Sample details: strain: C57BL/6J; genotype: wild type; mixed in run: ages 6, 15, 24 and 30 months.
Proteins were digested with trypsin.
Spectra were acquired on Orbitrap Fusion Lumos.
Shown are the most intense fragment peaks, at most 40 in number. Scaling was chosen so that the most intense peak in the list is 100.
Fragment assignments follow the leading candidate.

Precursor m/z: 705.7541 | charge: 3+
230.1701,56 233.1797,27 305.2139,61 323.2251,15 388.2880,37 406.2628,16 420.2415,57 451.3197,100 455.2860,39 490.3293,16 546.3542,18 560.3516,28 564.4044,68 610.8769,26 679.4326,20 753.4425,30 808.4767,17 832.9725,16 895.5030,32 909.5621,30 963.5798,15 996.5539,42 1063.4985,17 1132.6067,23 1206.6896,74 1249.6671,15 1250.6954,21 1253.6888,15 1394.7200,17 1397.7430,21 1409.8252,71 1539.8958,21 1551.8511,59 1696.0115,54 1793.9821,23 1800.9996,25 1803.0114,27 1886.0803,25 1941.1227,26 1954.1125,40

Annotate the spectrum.
451.32 = y1 | 564.40 = y2 | 679.43 = y3 | 808.48 = y4 | 895.50 = y5 | 996.55 = y6 | 1206.69 = y8 | 1696.01 = y10 | 420.24 = b1 | 909.56 = b3 | 455.29 = b3++ | 560.35 = b5++ | 610.88 = b6++ | 1551.85 = b9 | 832.97 = b10++ | 490.33 = internal-GK(tmtpro) | 305.21 = whole tag

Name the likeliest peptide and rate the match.
(tmtpro)-N(deam)GK(tmtpro)PITSEDIK(tmtpro)
Estimated confidence: near certain

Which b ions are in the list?
b1, b3, b5, b6, b9 and b10.